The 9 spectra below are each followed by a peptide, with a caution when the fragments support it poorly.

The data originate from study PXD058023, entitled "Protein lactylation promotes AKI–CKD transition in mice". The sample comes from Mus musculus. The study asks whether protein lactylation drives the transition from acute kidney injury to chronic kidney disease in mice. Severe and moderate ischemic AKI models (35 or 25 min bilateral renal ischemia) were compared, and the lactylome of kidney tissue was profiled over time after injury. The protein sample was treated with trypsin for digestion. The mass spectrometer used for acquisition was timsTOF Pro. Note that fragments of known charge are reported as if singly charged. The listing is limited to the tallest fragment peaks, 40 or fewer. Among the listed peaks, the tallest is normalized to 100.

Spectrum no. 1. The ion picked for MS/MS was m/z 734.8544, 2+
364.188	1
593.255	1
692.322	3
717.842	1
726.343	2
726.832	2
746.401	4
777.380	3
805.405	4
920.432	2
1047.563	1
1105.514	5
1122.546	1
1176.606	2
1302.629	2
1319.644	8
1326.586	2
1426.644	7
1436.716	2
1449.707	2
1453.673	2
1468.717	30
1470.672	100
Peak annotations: {"y6": 746.401, "y8": 1047.563, "y9": 1176.606, "p-NH3²⁺": 726.343, "p": 1468.717}
What it could be:
1. EYESK[+86.0368]SLEELR | uncertain

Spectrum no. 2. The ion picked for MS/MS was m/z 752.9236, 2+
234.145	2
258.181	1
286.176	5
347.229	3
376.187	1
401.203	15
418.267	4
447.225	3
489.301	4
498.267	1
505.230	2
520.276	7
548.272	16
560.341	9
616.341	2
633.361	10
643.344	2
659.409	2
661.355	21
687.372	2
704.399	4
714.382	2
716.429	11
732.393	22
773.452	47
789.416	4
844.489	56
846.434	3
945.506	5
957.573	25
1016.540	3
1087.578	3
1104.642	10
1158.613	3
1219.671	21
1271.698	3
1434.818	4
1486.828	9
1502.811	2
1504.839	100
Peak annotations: {"y2": 234.145, "y6": 716.429, "y7": 844.489, "y8": 957.573, "y10": 1219.671, "b2": 286.176, "b4": 548.272, "b5": 661.355, "b6": 789.416, "b10": 1271.698, "b5-H2O": 643.344, "a2": 258.181, "a4": 520.276, "a5": 633.361, "p": 1504.839, "FDL internal": 376.187, "AFDL internal": 447.225}
What it could be:
1. K[+86.0368]AFDLQQILQSK | outside chance
2. K[+86.0368]ADFLQQILQSK | outside chance
The peaks leave doubt about the order of one residue pair.

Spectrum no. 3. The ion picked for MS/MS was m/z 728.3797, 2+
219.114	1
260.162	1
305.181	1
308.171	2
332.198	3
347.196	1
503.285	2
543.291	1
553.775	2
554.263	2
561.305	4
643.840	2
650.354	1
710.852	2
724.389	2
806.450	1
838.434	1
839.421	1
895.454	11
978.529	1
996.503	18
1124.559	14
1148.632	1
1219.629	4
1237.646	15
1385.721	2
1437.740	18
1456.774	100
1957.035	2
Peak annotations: {"y3": 347.196, "y5": 724.389, "y6": 838.434, "y7": 895.454, "y8": 996.503, "y9": 1124.559, "y10": 1237.646, "b2": 219.114, "b3": 332.198, "b5": 561.305, "y9-H2O²⁺": 553.775, "y10-H2O": 1219.629, "b5-H2O": 543.291}
What it could be:
1. AFLQTGNYK[+86.0368]EAK | probable

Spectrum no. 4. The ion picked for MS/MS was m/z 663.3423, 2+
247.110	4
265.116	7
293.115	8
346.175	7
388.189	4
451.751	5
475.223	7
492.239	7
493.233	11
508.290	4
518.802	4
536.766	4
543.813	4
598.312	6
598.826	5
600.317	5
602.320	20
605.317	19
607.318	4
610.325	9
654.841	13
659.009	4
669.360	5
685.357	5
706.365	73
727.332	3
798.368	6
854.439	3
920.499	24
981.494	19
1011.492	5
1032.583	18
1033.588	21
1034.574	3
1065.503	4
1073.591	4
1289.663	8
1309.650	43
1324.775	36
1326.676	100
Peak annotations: {"y5": 605.317, "y6": 706.365, "y7": 920.499, "y8": 1033.588, "y9²⁺": 598.826, "b2": 293.115, "y7-H2O²⁺": 451.751, "y8-H2O²⁺": 508.290, "b3-H2O": 388.189, "b4-H2O": 602.320, "p-NH3²⁺": 654.841}
What it could be:
1. EYLK[+86.0368]TLSEEK | probable

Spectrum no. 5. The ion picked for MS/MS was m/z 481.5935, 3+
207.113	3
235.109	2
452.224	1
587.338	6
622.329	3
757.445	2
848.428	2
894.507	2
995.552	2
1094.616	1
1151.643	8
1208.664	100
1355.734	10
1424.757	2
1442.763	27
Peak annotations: {"y4": 587.338, "y6": 757.445, "y7": 894.507, "y8": 995.552, "y9": 1094.616, "y10": 1151.643, "y11": 1208.664, "y12": 1355.734, "b2": 235.109, "a2": 207.113, "p": 1442.763}
What it could be:
1. SFGGVTHGLPEK[+86.0368]K | probable

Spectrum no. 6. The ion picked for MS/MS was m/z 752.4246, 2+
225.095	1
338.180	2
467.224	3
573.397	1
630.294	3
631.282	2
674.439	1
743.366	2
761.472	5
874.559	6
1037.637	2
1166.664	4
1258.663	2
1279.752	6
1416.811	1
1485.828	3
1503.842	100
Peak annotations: {"y4": 573.397, "y5": 674.439, "y6": 761.472, "y7": 874.559, "y8": 1037.637, "y9": 1166.664, "y10": 1279.752, "y11": 1416.811, "b2": 225.095, "b3": 338.180, "b4": 467.224, "b5": 630.294, "b6": 743.366, "b10": 1258.663, "p": 1503.842}
What it could be:
1. SHLEYLSTLK[+86.0368]VK | probable

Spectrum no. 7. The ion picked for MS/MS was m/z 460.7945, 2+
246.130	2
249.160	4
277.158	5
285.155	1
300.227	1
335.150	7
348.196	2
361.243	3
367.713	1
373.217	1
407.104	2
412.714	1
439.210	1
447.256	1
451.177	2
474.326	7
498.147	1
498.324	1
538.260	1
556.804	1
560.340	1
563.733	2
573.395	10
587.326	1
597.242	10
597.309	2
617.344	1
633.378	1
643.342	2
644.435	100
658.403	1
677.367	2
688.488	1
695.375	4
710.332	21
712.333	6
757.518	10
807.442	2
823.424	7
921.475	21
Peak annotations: {"y2": 361.243, "y3": 474.326, "y4": 573.395, "y5": 644.435, "y6": 757.518, "b2": 277.158, "b3": 348.196, "b4": 447.256, "b5": 560.340, "a2": 249.160, "AVLK[+86.0368] internal": 498.324}
What it could be:
1. YIAVLK[+86.0368]K | favoured
2. YIAVLKK[+86.0368] | outside chance
The site of the modification is ambiguous.

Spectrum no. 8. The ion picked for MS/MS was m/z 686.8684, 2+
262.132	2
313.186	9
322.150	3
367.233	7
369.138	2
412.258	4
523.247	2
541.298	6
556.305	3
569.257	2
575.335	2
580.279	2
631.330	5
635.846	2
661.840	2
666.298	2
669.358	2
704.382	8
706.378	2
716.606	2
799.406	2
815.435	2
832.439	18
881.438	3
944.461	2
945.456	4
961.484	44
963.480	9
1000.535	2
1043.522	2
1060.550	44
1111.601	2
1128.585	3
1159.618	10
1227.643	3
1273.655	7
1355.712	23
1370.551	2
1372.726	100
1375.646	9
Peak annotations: {"y4": 575.335, "y5": 704.382, "y6": 832.439, "y7": 961.484, "y8": 1060.550, "y9": 1159.618, "y10": 1273.655, "b3": 313.186, "b4": 412.258, "b5": 541.298, "b6": 669.358, "b9": 1111.601, "b9²⁺": 556.305, "y7-NH3": 944.461, "y8-NH3": 1043.522, "p": 1372.726}
What it could be:
1. VNVVEQEK[+72.0211]IDK | probable

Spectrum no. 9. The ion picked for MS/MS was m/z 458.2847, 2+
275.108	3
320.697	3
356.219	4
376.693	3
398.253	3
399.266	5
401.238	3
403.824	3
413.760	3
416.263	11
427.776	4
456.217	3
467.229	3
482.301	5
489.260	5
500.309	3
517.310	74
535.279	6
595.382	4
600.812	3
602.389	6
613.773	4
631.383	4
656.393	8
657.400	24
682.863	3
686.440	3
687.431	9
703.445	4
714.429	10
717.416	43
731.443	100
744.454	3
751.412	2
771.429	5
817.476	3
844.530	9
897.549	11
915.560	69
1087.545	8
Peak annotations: {"y3": 416.263, "y4": 517.310, "y5": 731.443, "y6": 844.530, "b3": 399.266, "b4": 500.309, "y3-H2O": 398.253, "y6-H2O²⁺": 413.760, "b4-H2O": 482.301, "b5-H2O": 595.382, "p": 915.560}
What it could be:
1. ALK[+86.0368]TLQR | probable